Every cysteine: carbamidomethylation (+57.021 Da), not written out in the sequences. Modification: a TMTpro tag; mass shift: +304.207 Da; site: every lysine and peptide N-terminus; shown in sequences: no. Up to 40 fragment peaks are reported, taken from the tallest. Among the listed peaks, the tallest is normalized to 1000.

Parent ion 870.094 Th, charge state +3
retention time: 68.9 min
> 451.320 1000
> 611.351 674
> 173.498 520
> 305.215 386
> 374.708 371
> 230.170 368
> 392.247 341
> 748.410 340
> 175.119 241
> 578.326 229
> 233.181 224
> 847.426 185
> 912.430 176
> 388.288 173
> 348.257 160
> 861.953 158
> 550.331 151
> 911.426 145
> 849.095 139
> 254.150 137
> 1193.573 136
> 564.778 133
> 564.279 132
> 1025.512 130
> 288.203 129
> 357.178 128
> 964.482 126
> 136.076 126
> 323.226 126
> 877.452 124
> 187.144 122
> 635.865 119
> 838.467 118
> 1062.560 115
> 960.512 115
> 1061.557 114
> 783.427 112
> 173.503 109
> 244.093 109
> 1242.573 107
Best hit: SWM[Oxidation]EGLTLQDYSEHCK
ID confidence: 99%
Calculated mass: 2607.2595 Da
Explained intensity: 60%
Backbone bonds with an ion: 10 of 15
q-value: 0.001
Neutral mass: 2607.260 Da
Assigned peaks:
451.320  y1
611.351  y2
748.410  y3
374.708  y3++
877.452  y4
964.482  y5
564.279  y6++
1242.573  y7
392.247  b1
578.326  b2
911.426  b5
847.426  b5-CH4SO
960.512  b6-CH4SO
1061.557  b7-CH4SO
550.331  a2
244.093  int QD
357.178  int LQD
136.076  Y immonium
305.215  cleaved tag
564.778  y6++ 13C
1062.560  b7-CH4SO 13C

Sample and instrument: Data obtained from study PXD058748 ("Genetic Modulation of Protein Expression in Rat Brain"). The sample was obtained from Rattus norvegicus. Sample details: material: whole brain. Proteins were subjected to digestion with trypsin. Which instrument and fragmentation? Orbitrap Fusion and HCD.